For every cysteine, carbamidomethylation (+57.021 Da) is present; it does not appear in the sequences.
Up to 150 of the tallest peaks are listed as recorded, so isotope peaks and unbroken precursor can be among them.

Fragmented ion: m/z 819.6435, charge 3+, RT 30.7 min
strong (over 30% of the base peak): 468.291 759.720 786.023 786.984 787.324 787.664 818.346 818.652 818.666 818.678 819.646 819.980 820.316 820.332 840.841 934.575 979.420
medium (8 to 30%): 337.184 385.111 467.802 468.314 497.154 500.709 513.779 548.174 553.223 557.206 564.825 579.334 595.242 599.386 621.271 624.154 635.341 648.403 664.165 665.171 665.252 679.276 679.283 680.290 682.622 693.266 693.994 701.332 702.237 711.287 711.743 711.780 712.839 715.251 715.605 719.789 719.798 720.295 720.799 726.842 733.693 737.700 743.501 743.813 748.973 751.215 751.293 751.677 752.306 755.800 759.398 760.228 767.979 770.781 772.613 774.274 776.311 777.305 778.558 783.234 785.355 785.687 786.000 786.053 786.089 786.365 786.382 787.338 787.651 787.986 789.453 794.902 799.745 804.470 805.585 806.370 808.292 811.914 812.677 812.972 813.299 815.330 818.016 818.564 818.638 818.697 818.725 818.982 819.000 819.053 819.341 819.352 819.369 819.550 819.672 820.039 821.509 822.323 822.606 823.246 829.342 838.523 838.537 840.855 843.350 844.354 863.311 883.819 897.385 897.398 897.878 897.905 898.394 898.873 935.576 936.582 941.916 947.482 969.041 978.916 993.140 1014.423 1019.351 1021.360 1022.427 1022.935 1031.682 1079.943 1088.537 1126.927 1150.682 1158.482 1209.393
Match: S[+79.9663]MDSYLNQSYGMDNHSGGGGGSR (prob. 80%); alternatively SMDS[+79.9663]YLNQSYGMDNHSGGGGGSR (prob. 10%)
Species: Homo sapiens
Observed mass: 2455.909 Da
Peak annotations, assuming the first:
y11^2+ 500.709
y15^2+ 719.789
y17^2+ 840.841
y18^2+ 897.385
y19^2+ 978.916
y20^2+ 1022.427
y21^2+ 1079.943
y21^3+ 720.295
b5 664.165
b8 1019.351
b6-98 679.276
parent-98^3+ 786.984
parent^3+ 819.646
b5 isotope 665.171
parent-98^3+ isotope 787.324
parent-98^3+ 2nd isotope 787.664
parent^3+ isotope 819.980
parent^3+ 2nd isotope 820.316
y20^2+ isotope 1022.935

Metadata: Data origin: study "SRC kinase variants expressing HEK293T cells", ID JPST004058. Organism: Homo sapiens. Sample conditions: strain: HEK293T; material: cell lysate; extract: TiO2 phosphopeptide enrichment; genotype: GFP only (control). The digestion used trypsin.